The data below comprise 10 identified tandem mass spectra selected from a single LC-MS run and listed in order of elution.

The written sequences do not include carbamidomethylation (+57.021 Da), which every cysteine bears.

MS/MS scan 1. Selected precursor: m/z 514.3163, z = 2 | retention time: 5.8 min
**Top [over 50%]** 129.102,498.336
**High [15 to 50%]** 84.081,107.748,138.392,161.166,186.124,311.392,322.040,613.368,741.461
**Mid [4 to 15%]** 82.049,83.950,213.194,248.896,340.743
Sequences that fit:
1. TGKKDPILR (fairly confident)
Matched peaks:
- 498.336: y4
- 613.368: y5
- 741.461: y6
- 84.081: Imm-K-NH3

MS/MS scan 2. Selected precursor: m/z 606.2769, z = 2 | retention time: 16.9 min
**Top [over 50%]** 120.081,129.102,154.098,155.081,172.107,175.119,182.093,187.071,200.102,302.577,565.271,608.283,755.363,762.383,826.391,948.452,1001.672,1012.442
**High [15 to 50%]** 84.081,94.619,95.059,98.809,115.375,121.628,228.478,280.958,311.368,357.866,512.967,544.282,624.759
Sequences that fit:
1. QAGEAFGAAM[Oxidation]SR (fairly confident)
Matched peaks:
- 175.119: y1
- 608.283: y6
- 755.363: y7
- 826.391: y8
- 1012.442: y10
- 200.102: b2
- 544.282: y6-CH4SO
- 948.452: y10-CH4SO
- 182.093: b2-H2O
- 172.107: a2
- 120.081: Imm-F

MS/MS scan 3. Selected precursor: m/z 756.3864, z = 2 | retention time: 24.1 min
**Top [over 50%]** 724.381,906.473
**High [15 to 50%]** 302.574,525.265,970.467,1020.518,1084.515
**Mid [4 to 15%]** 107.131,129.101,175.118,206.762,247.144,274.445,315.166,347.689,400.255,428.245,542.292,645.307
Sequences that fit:
1. KGEINPLDM[Oxidation]VSHR (fairly confident)
Matched peaks:
- 175.118: y1
- 645.307: y5
- 970.467: y8
- 1084.515: y9
- 315.166: b3
- 428.245: b4
- 542.292: b5
- 906.473: y8-CH4SO
- 1020.518: y9-CH4SO
- 525.265: b5-NH3
- 400.255: a4
- 724.381: p-CH4SO 2+

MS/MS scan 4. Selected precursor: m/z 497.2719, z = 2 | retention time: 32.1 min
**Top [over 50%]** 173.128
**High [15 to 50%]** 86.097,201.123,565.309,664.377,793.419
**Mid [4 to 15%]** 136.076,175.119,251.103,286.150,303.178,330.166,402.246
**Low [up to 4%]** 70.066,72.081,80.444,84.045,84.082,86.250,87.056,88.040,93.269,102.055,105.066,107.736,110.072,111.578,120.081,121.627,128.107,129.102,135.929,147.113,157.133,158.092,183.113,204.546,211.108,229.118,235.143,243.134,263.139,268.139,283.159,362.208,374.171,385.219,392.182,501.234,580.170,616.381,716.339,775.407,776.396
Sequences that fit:
1. SIEVYVQR (confident)
Matched peaks:
- 175.119: y1
- 303.178: y2
- 402.246: y3
- 565.309: y4
- 283.159: y4 2+
- 664.377: y5
- 793.419: y6
- 201.123: b2
- 330.166: b3
- 158.092: y1-NH3
- 286.150: y2-NH3
- 385.219: y3-NH3
- 775.407: y6-H2O
- 776.396: y6-NH3
- 183.113: b2-H2O
- 173.128: a2
- 211.108: internal EV-H2O
- 229.118: internal EV
- 235.143: internal VY-CO
- 243.134: internal IE
- 263.139: internal VY
- 362.208: internal VYV
- 374.171: internal EVY-H2O
- 392.182: internal EVY
- 72.081: Imm-V
- 84.045: Imm-E-H2O
- 86.097: Imm-L/I
- 102.055: Imm-E
- 136.076: Imm-Y

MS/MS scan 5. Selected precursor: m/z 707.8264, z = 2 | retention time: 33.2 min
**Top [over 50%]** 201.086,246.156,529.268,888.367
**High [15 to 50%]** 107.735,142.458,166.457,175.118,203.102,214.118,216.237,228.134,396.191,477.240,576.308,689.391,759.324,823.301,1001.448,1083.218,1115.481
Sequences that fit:
1. EAVNLEDDPADAR (confident)
Matched peaks:
- 175.118: y1
- 246.156: y2
- 529.268: y5
- 759.324: y7
- 888.367: y8
- 1001.448: y9
- 1115.481: y10
- 201.086: b2
- 396.191: b4-H2O
- 214.118: internal VN
- 228.134: internal NL

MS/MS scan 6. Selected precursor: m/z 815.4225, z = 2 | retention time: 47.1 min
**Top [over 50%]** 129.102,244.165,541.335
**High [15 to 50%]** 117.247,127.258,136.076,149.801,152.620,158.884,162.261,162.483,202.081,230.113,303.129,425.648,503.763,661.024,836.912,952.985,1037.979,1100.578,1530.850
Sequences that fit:
1. SNTQVDETTLPSIPK (fairly confident)
Matched peaks:
- 244.165: y2
- 541.335: y5
- 1100.578: y10
- 202.081: b2
- 303.129: b3
- 129.102: y1-H2O

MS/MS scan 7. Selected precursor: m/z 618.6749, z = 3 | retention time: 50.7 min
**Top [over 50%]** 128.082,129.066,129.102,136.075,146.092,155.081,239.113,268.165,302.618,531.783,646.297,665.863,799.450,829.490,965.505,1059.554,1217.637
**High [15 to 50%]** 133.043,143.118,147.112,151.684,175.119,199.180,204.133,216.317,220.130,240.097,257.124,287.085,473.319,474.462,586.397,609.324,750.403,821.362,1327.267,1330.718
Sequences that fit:
1. QQPGLLGTTENELGLRK (fairly confident)
Matched peaks:
- 147.112: y1
- 473.319: y4
- 586.397: y5
- 829.490: y7
- 1059.554: y9
- 1217.637: y11
- 609.324: y11 2+
- 1330.718: y12
- 665.863: y12 2+
- 799.450: y15 2+
- 257.124: b2
- 129.102: y1-H2O
- 239.113: b2-H2O
- 240.097: b2-NH3
- 268.165: internal PGL

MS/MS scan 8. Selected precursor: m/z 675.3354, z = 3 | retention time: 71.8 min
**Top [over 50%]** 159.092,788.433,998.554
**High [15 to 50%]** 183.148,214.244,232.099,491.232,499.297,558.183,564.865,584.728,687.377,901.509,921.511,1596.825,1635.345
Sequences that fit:
1. FSDAAGYQWPLTSTPNRL (fairly confident)
Matched peaks:
- 499.297: y4
- 687.377: y6
- 901.509: y8
- 998.554: y9
- 159.092: Imm-W

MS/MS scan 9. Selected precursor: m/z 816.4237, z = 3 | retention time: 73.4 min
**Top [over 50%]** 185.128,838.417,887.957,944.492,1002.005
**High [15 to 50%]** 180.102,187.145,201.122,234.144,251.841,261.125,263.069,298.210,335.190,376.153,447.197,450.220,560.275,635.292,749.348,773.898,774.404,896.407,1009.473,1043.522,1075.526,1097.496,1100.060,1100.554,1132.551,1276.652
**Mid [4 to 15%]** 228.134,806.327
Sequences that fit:
1. LALM[Oxidation]DLVENRPGLIFNGQDTSK (confident)
Matched peaks:
- 234.144: y2
- 335.190: y3
- 450.220: y4
- 635.292: y6
- 749.348: y7
- 896.407: y8
- 1276.652: y12
- 773.898: y14 2+
- 838.417: y15 2+
- 887.957: y16 2+
- 944.492: y17 2+
- 1002.005: y18 2+
- 1075.526: y19 2+
- 185.128: b2
- 298.210: b3
- 560.275: b5
- 1043.522: y19-CH4SO 2+
- 261.125: internal LM[Oxidation]
- 263.069: internal M[Oxidation]D
- 376.153: internal LM[Oxidation]D
- 447.197: internal FNGQ

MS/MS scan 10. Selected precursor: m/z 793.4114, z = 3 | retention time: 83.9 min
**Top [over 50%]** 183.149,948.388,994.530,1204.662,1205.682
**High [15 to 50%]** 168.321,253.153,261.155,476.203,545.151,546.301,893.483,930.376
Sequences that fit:
1. VASSGSDNTEILPITFTVWVNK (fairly confident)
Matched peaks:
- 261.155: y2
- 546.301: y4
- 893.483: y7
- 994.530: y8
- 1204.662: y10
- 948.388: b10
- 930.376: b10-H2O

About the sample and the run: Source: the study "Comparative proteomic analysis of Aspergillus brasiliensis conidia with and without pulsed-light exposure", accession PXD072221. The material is from Aspergillus brasiliensis CBS 101740. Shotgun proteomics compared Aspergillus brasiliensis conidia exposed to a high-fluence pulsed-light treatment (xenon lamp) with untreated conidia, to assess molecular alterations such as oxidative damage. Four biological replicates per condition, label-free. Recorded for this sample: strain: CBS 101740; material: conidia; treatment: untreated control; dose: 0 J/cm2. Protease: trypsin. Tandem mass spectra were obtained on Q Exactive HF.